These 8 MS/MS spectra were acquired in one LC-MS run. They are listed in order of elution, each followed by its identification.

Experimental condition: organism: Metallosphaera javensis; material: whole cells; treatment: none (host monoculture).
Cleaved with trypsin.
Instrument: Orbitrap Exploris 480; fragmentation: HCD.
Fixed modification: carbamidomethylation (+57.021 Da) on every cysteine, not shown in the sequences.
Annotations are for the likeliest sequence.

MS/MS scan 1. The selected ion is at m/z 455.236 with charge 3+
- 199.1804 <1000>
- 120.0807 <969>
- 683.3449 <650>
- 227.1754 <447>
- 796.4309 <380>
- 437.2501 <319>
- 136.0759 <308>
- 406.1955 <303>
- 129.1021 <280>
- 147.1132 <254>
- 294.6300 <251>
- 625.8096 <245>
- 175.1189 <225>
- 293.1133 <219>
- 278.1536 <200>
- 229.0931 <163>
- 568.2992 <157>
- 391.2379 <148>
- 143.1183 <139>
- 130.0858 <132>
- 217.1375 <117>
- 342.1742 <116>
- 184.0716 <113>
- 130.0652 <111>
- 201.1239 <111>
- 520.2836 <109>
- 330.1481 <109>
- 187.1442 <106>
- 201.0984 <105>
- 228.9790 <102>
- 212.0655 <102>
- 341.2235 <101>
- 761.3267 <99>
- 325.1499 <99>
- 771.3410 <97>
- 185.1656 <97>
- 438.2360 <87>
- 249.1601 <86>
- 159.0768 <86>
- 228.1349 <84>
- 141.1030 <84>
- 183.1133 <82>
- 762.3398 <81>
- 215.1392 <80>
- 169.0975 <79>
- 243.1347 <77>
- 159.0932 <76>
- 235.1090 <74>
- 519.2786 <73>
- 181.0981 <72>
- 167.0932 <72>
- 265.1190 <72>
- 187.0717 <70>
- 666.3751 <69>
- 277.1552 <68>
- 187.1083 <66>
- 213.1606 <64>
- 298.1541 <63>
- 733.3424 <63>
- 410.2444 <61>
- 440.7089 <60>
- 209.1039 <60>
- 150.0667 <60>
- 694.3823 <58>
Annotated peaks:
* 120.0807 = imm F
* 437.2501 = y7^2
* 625.8096 = y10^2
* 175.1189 = y1
* 568.2992 = y9^2
* 201.1239 = a2
Sequences that fit:
- IDFDIRDSLNR (90%)
Probable co-eluting peptide: ILYELMK (2+), giving y1 147.1132, b2 227.1754, y2 278.1536, y3 391.2379, b4 519.2786, y4 520.2836, y5 683.3449, y6 796.4309

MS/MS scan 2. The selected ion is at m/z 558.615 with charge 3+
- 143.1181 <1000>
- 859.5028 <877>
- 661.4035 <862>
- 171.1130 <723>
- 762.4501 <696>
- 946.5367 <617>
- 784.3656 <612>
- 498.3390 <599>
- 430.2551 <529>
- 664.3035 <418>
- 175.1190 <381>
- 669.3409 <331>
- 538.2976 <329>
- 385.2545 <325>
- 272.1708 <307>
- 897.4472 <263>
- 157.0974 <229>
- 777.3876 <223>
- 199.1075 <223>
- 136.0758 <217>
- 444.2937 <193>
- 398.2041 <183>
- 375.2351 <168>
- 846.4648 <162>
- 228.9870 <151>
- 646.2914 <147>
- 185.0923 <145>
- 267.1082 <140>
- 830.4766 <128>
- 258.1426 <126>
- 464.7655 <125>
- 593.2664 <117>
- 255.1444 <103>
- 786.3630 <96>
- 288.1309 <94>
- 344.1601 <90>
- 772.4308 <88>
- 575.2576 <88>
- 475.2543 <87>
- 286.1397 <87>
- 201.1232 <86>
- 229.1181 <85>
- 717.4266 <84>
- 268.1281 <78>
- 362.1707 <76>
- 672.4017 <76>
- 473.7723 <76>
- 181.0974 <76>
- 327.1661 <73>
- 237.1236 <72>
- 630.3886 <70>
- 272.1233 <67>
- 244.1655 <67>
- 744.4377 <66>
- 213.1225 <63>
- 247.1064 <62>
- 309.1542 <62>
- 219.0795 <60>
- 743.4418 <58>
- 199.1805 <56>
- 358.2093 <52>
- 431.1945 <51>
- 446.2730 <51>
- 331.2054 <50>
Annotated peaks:
* 784.3656 = y6
* 664.3035 = b6
* 175.1190 = y1
* 669.3409 = y5
* 538.2976 = y4
* 897.4472 = y7
* 777.3876 = b7
* 136.0758 = imm Y
* 398.2041 = internal-PTQA
* 375.2351 = y3
* 646.2914 = b6-H2O
* 267.1082 = b2
* 593.2664 = b5
* 288.1309 = b5-H2O^2
* 575.2576 = b5-H2O
* 327.1661 = internal-PTQ
* 309.1542 = internal-PTQ-H2O
* 358.2093 = y3-NH3
Sequences that fit:
- EHPTQALIDMYTVR (99%)
Probable co-eluting peptide: GISPTYIIPR (2+), giving b2 171.1130, b3 258.1426, y2 272.1708, y3 385.2545, y4 498.3390, y5 661.4035, y6 762.4501, y7 859.5028, y8 946.5367

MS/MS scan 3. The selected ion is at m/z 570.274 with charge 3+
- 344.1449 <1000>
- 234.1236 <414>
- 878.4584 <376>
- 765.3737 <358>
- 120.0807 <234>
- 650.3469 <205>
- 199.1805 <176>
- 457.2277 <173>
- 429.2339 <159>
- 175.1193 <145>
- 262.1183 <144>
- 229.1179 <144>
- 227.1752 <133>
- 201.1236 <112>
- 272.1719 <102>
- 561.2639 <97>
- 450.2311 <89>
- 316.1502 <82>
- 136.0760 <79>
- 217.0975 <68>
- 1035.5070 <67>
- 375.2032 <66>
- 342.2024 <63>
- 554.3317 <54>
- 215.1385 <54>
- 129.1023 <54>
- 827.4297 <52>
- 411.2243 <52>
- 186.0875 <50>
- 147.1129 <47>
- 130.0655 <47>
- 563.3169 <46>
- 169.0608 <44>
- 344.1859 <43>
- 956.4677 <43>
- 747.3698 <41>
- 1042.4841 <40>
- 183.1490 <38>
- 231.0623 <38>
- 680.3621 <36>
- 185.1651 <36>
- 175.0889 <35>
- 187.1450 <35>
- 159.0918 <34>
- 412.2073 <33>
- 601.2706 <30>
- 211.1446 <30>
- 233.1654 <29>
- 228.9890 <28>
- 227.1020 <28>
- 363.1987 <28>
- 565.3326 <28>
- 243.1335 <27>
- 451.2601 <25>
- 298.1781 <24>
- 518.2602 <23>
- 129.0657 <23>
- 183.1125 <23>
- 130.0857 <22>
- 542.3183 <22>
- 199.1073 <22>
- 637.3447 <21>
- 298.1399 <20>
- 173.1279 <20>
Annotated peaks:
* 175.1193 = y1
* 136.0760 = imm Y
* 159.0918 = imm W
* 601.2706 = b5
* 451.2601 = y3
* 637.3447 = y4
Sequences that fit:
- SHVNYLNEDWYLR (90%)

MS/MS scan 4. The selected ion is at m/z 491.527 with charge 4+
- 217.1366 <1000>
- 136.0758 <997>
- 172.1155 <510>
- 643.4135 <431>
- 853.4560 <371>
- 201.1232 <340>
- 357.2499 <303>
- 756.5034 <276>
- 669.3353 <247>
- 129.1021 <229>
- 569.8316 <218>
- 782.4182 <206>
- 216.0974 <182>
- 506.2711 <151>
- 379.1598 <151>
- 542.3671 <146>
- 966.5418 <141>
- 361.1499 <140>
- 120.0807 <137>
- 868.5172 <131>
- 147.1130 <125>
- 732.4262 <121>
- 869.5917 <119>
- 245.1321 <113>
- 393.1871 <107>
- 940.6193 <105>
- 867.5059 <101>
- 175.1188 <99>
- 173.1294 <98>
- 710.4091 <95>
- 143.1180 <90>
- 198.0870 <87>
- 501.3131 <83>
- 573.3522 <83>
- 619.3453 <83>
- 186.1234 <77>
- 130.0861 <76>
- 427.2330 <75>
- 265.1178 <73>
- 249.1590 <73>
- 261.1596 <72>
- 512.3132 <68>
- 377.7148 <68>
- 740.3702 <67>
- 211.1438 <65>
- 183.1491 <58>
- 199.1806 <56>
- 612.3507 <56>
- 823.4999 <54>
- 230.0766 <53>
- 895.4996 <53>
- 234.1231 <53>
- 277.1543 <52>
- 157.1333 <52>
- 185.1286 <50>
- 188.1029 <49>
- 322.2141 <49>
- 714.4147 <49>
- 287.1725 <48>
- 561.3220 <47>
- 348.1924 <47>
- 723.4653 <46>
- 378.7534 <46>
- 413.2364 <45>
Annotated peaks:
* 175.1188 = y1
* 710.4091 = y5
* 573.3522 = y4
* 512.3132 = y8^2
* 612.3507 = b6
* 823.4999 = y6
Sequences that fit:
- KALGNQQAESILHWLVR (90%)
Probable co-eluting peptide: MIPSHAIYLALLTGKPIK (4+), giving y1 147.1130, b2 245.1321, y3 357.2499, y5 542.3671, y6 643.4135, y7 756.5034, y8 869.5917, y9 940.6193

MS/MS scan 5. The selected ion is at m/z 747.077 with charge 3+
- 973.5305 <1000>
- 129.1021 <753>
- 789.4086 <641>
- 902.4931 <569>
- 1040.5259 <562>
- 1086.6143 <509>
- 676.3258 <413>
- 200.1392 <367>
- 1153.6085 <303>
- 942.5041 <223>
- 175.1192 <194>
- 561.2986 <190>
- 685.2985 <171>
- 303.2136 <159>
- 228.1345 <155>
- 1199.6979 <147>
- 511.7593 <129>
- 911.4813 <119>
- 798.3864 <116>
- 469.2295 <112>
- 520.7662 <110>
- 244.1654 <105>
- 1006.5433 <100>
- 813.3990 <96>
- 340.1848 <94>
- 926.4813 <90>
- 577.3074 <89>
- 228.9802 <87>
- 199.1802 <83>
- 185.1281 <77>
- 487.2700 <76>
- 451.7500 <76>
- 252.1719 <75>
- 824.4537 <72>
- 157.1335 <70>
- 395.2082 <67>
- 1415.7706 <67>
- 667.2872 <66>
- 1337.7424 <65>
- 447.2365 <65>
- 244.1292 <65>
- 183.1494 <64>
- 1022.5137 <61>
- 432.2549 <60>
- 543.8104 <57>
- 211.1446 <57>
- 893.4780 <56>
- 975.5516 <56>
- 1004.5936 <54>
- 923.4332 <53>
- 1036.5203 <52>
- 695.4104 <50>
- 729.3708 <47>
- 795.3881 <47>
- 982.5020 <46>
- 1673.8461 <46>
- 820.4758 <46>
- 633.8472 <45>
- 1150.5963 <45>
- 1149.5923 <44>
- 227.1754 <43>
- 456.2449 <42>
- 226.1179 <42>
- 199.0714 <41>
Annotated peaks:
* 973.5305 = y8
* 789.4086 = y6
* 902.4931 = y7
* 1040.5259 = b9
* 1086.6143 = y9
* 676.3258 = y5
* 200.1392 = a2
* 1153.6085 = b10
* 942.5041 = y16^2
* 175.1192 = y1
* 561.2986 = y4
* 685.2985 = internal-PLEESE
* 303.2136 = y2
* 228.1345 = b2
* 1199.6979 = y10
* 511.7593 = b9-H2O^2
* 911.4813 = b8
* 469.2295 = internal-PLEE
* 520.7662 = b9^2
* 1006.5433 = y17^2
* 340.1848 = internal-PLE
* 577.3074 = b10^2
* 199.1802 = internal-II-CO
* 185.1281 = internal-IA
* 487.2700 = y8^2
* 451.7500 = y7^2
* 824.4537 = b7
* 157.1335 = internal-IA-CO
* 395.2082 = y6^2
* 1415.7706 = y12
* 447.2365 = b8-H2O^2
* 183.1494 = internal-PL-CO
* 1022.5137 = b9-H2O
* 432.2549 = y3
* 543.8104 = y9^2
* 211.1446 = internal-PL
* 893.4780 = b8-H2O
* 695.4104 = b6
* 1673.8461 = y14
* 633.8472 = b11^2
* 227.1754 = internal-II
* 456.2449 = b8^2
Sequences that fit:
- NLKPLEESEIIAIIDEEKR (99%)

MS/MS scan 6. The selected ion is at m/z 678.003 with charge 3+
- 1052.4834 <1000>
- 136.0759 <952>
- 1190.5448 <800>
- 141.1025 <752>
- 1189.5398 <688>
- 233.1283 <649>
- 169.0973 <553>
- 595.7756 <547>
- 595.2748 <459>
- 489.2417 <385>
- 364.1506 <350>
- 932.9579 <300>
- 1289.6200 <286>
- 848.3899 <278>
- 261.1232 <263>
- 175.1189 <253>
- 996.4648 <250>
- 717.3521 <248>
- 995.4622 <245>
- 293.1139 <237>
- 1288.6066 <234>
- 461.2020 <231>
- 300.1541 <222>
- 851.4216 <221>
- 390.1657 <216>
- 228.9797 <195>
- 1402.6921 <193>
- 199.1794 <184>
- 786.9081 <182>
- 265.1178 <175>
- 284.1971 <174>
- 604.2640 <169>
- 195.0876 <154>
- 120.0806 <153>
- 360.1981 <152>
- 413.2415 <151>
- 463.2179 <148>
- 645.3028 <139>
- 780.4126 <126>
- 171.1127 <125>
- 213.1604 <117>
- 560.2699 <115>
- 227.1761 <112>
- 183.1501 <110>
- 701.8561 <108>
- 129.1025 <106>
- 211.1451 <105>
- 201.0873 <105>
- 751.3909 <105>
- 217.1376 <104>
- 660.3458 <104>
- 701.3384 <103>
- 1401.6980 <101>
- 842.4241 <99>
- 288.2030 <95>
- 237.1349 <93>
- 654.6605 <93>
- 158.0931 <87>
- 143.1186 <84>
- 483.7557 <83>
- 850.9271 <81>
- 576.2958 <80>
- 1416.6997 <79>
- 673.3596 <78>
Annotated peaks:
* 1052.4834 = y9
* 136.0759 = imm Y
* 1190.5448 = y10 iso1
* 141.1025 = a2
* 1189.5398 = y10
* 233.1283 = internal-PY-CO
* 169.0973 = b2
* 595.7756 = y10^2 iso1
* 595.2748 = y10^2
* 489.2417 = y4
* 364.1506 = internal-YEA
* 1289.6200 = y11 iso1
* 848.3899 = y7
* 261.1232 = internal-PY
* 175.1189 = y1
* 996.4648 = y8 iso1
* 717.3521 = y6
* 995.4622 = y8
* 293.1139 = internal-YE
* 1288.6066 = y11
* 461.2020 = b4
* 300.1541 = internal-EAV
* 390.1657 = internal-PYE
* 265.1178 = internal-YE-CO
* 284.1971 = internal-AVL
* 604.2640 = y5
* 195.0876 = internal-HG
* 120.0806 = imm F
* 360.1981 = y3
* 413.2415 = internal-EAVL
* 463.2179 = internal-YEAV
* 171.1127 = internal-AV
* 213.1604 = internal-VL
* 560.2699 = internal-PYEAV
* 201.0873 = internal-EA
* 1401.6980 = y12
* 237.1349 = internal-VH
* 158.0931 = y1-NH3
* 143.1186 = internal-AV-CO
* 850.9271 = y15^2
* 673.3596 = internal-PYEAVL
Sequences that fit:
- APYEAVLVHGFMLDEQGR (99%)

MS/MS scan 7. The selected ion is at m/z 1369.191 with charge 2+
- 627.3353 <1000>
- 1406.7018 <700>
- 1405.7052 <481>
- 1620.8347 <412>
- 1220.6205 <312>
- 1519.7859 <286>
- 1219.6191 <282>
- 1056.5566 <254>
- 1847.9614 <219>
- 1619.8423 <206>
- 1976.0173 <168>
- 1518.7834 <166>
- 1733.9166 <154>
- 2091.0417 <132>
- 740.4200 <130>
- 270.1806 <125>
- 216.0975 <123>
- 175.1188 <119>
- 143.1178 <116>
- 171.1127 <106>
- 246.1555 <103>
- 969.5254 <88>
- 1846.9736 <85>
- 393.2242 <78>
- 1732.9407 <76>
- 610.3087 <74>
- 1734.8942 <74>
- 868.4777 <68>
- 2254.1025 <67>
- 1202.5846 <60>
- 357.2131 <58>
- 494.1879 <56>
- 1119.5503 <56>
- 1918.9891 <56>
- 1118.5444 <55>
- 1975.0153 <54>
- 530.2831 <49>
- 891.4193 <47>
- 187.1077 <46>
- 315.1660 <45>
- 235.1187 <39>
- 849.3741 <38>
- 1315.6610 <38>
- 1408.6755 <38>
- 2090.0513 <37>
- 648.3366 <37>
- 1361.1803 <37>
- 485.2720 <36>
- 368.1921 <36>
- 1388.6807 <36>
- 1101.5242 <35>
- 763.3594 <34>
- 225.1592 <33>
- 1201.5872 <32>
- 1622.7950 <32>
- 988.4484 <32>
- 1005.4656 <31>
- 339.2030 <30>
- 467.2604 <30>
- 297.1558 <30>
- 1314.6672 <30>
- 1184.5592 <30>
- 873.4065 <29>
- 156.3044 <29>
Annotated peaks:
* 627.3353 = y5
* 1406.7018 = y11 iso1
* 1405.7052 = y11
* 1056.5566 = y9
* 1619.8423 = y13
* 740.4200 = y6
* 270.1806 = b3
* 216.0975 = internal-SQ
* 175.1188 = y1
* 143.1178 = a2
* 171.1127 = b2
* 246.1555 = y2
* 969.5254 = y8
* 1846.9736 = y15
* 393.2242 = y3
* 610.3087 = y5-NH3
* 868.4777 = y7
* 357.2131 = b4
* 494.1879 = internal-SQYD
* 1119.5503 = b11 iso1
* 1118.5444 = b11
* 1975.0153 = y17
* 530.2831 = y4
* 891.4193 = b9
* 187.1077 = internal-VS
* 315.1660 = internal-VSQ
* 235.1187 = internal-PH
* 1315.6610 = b13-NH3
* 2090.0513 = y18
* 648.3366 = b6
* 485.2720 = b5
* 1388.6807 = y11-NH3
* 1101.5242 = b11-NH3
* 763.3594 = b7
* 1201.5872 = b12-H2O
* 1005.4656 = b10
* 339.2030 = b4-H2O
* 467.2604 = b5-H2O
* 297.1558 = internal-VSQ-H2O
* 1314.6672 = b13-H2O
* 873.4065 = b9-H2O
Sequences that fit:
- GIVSQYDGANLTIWYSTQIPHFAR (99%)

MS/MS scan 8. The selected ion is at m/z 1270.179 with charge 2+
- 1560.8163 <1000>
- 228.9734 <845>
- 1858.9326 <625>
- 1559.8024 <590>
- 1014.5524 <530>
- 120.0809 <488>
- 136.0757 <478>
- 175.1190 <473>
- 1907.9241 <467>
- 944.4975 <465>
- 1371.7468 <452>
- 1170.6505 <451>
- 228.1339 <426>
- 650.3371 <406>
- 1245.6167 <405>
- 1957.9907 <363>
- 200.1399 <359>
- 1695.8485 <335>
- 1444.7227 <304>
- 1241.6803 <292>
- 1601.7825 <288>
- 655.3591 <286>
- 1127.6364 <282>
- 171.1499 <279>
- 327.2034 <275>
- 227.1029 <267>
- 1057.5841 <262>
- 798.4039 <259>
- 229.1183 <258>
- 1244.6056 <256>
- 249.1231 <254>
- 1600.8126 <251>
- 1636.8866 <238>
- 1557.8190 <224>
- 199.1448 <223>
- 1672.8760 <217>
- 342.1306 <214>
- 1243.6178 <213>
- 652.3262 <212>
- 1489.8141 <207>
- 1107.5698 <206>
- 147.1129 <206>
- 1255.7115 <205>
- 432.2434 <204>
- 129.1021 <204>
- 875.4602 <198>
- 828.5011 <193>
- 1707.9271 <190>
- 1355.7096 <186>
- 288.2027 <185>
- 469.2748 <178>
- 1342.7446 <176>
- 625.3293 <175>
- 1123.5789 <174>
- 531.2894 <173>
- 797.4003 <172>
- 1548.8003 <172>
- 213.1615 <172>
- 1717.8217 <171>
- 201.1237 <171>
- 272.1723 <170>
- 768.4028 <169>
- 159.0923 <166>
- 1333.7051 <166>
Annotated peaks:
* 1858.9326 = y18
* 1014.5524 = y10
* 175.1190 = y1
* 1371.7468 = y13
* 1957.9907 = y19
* 1127.6364 = y11
* 1557.8190 = y15
* 1672.8760 = y16
* 828.5011 = y8
* 531.2894 = y5
Sequences that fit:
- ILGAQVVGEDADMLIGELALAVGER (90%)